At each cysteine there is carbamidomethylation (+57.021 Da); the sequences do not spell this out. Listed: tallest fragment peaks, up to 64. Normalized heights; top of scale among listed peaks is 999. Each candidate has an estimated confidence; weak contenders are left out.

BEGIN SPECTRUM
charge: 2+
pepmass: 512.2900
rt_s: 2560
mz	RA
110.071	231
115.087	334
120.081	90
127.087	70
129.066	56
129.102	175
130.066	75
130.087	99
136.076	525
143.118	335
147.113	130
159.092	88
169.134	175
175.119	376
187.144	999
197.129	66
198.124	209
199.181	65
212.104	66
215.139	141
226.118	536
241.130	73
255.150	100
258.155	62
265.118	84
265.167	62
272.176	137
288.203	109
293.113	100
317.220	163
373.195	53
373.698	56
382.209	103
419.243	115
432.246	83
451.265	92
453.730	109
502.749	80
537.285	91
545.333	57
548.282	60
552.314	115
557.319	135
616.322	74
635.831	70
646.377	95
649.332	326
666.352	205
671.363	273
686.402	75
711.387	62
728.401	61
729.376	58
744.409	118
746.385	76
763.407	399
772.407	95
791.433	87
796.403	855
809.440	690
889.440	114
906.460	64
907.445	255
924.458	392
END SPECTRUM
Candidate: TIYTIDGLK (99%)
Theoretical neutral mass: 1022.5648 Da
Order not shown by the fragments: T1-I2, G7-L8
Annotation: 129.102: y1-H2O; 130.087: y1-NH3; 136.076: immonium Y; 147.113: y1; 187.144: a2; 197.129: b2-H2O; 215.139: b2; 317.220: y3; 432.246: y4; 545.333: y5; 646.377: y6; 791.433: y7-H2O; 809.440: y7
Looks chimeric with: TRWLNTPNTYLR (3+, m/z 512.27): 175.119: y1; 258.155: b2; 288.203: y2; 451.265: y3; 552.314: y4; 557.319: b4; 671.363: b5; 763.407: y6; 772.407: b6

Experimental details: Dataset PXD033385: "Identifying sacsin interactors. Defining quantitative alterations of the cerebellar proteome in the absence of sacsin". The study covers Homo sapiens and Mus musculus. The enzyme used for digestion was trypsin. Fragmentation was carried out by HCD.